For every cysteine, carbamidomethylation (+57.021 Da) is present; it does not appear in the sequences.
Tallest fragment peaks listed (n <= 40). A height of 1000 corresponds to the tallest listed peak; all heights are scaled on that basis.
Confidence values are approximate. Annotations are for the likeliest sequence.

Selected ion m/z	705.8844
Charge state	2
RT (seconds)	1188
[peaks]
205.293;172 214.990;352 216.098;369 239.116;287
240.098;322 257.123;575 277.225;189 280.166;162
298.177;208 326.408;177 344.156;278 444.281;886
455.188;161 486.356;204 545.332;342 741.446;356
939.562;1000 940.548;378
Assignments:
ion	m/z
y3	444.28
y4	545.33
y6	741.45
y8	939.56
b2	216.10
b3	344.16
b4-17	455.19
int(QQ)	257.12
int(PK[+72.0211])	298.18
Likeliest peptide: SQQQPTPVTPK[+72.0211]K
How sure: high, 85%
Other candidates: SQQQPTPVTPKK[+72.0211] - very low, 5%
Modified residues: lactylation on K11
Theoretical neutral mass: 1409.7514 Da
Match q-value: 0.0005
Organism: Homo sapiens
Precursor neutral mass: 1409.754 Da
Order not shown by the fragments: S1-Q2, P5-T6, P7-V8, P10-K12

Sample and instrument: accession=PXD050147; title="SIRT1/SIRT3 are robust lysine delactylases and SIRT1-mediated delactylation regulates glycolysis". Sampled organism(s): Homo sapiens. The sample: strain: HepG2; material: cells; health: hepatoblastoma; genotype: wild type; extract: lysine lactylation peptide enrichment (pan anti-Kla). Enzyme used for proteolysis: trypsin. Instrument = Q Exactive HF; fragmentation = HCD.